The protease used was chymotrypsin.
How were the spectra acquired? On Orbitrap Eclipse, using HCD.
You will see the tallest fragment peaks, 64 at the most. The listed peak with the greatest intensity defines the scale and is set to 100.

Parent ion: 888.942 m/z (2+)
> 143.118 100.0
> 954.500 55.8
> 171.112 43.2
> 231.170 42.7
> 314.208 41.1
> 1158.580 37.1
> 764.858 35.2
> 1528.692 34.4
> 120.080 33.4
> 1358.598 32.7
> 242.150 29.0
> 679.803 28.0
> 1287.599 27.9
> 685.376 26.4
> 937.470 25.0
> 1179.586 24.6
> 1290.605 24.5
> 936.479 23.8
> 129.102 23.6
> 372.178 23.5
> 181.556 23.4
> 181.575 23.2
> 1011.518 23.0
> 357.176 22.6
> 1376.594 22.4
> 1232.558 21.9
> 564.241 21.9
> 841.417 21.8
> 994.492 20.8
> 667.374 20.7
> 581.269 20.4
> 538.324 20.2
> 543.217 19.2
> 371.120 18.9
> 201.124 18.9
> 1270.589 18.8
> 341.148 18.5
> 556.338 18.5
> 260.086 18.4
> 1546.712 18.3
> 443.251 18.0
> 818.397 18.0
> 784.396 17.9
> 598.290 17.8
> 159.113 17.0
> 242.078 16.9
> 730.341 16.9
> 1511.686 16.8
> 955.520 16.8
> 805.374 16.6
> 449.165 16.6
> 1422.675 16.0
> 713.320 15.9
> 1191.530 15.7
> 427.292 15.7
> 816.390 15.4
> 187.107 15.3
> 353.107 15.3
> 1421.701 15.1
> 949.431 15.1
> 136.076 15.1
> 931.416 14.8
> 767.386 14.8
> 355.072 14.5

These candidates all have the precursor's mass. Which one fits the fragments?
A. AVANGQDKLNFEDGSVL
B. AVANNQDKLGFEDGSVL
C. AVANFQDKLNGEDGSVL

Candidate B: AVANNQDKLGFEDGSVL. Matches among the b and y ions: 9 for A, 13 for B and 7 for C.

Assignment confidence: 99%
Explained peaks: y2 +VL 231.170 | y11 1179.586 | y13 +NQ 1421.701 | b2 +AV 171.112 | b3 +A 242.150 | b6 +NNQ 598.290 | b7 +D 713.320 | b8 +K 841.417 | b9 +L 954.500 | b10 +G 1011.518 | b11 +F 1158.580 | b14++ +EDG 730.341 | b15 +S 1546.712 | y8-H2O 805.374 | y12-NH3 1290.605 | b6-NH3 581.269 | b9-NH3 937.470 | b10-NH3 994.492 | b12-NH3 1270.589 | b15-H2O 1528.692 | b15-H2O++ 764.858 | a2 143.118 | SV-CO internal 159.113 | SV internal 187.107 | DGS-H2O internal 242.078 | DGS internal 260.086 | GFED internal 449.165 | imm F 120.080